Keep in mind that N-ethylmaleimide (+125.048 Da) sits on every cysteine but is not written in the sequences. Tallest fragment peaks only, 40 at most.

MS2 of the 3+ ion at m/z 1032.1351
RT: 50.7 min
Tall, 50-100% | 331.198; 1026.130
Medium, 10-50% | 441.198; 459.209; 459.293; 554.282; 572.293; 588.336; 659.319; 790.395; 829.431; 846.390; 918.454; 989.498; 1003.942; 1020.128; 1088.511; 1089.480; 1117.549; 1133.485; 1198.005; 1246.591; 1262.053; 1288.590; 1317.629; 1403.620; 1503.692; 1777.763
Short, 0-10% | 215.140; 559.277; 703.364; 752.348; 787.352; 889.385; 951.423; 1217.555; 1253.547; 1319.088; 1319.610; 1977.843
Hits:
  ELDTIKEGSDEADSTGEAEQAQSDEKPSK (0.99)
Modifications: none; Elemental formula: C124H200N34O58; Monoisotopic mass: 3093.3746 Da; Intensity explained: 95%; Cleavages seen: 20 of 28; Neutral mass: 3093.383 Da; Order taken from the database: E1-L2, D3-T4, G8-D10, S14-T15, G16-E17, P27-K29
Explained peaks: 215.14 is a2, 331.20 is y3, 441.20 is b4-H2O, 459.21 is b4, 459.29 is y4, 554.28 is b5-H2O, 559.28 is y10^2+, 572.29 is b5, 588.34 is y5, 659.32 is y12^2+, 703.36 is y6, 752.35 is y14^2+, 787.35 is b15-H2O^2+, 790.40 is y7, 829.43 is b7, 846.39 is y16^2+, 889.39 is b17^2+, 918.45 is y8, 951.42 is y27^3+, 989.50 is y9, 1003.94 is y19^2+, 1026.13 is prec-H2O^3+, 1088.51 is b10, 1117.55 is y10, 1133.49 is y22^2+, 1198.01 is y23^2+, 1217.56 is b11, 1246.59 is y11, 1253.55 is y24-NH3^2+, 1262.05 is y24^2+, 1288.59 is b12, 1317.63 is y12, 1403.62 is b13, 1503.69 is y14, 1777.76 is b17, 1977.84 is b19

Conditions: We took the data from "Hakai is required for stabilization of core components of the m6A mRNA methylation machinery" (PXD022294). The analysed material came from Drosophila melanogaster. Sample details: strain: S2R+; material: cells; silac mix: Hakai knockdown (heavy) vs lacZ control knockdown (light), forward. Digest: trypsin. The instrument in this experiment was Q Exactive Plus; ions were fragmented by HCD.